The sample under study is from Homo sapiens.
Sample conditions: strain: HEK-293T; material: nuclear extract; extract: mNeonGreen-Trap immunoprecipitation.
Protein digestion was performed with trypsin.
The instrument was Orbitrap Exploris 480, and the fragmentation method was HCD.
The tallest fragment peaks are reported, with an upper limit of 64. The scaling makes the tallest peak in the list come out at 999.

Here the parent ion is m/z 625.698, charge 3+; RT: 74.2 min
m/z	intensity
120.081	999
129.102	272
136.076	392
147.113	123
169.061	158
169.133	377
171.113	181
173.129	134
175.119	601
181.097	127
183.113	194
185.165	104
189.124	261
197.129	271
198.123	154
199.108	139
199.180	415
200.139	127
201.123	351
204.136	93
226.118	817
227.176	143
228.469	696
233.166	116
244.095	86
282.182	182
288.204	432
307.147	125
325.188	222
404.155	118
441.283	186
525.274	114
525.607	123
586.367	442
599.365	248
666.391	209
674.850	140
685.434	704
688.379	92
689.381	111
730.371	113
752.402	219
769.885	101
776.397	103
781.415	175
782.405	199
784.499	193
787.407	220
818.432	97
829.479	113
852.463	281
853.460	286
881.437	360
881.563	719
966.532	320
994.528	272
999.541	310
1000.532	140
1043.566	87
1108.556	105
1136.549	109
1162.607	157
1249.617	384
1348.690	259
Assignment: VNRVGPEELPVVGQLLR (confidence 99%)
Chemical formula: C83H143N25O24
Theoretical neutral mass: 1874.0738 Da
Share of listed intensity explained: 29%
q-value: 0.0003
From protein: Testis-expressed protein 10 (TEX10, Q9NXF1)
Position in protein: 849-865
Protein's organism: Homo sapiens
Stretches of unproven order: V1-E7, G13-L15
Assigned peaks: 175.119: y1, 288.204: y2, 441.283: y8++, 586.367: y5, 666.391: y12-H2O++, 685.434: y6, 752.402: b7, 784.499: y7, 881.437: b8, 881.563: y8, 966.532: a9, 994.528: b9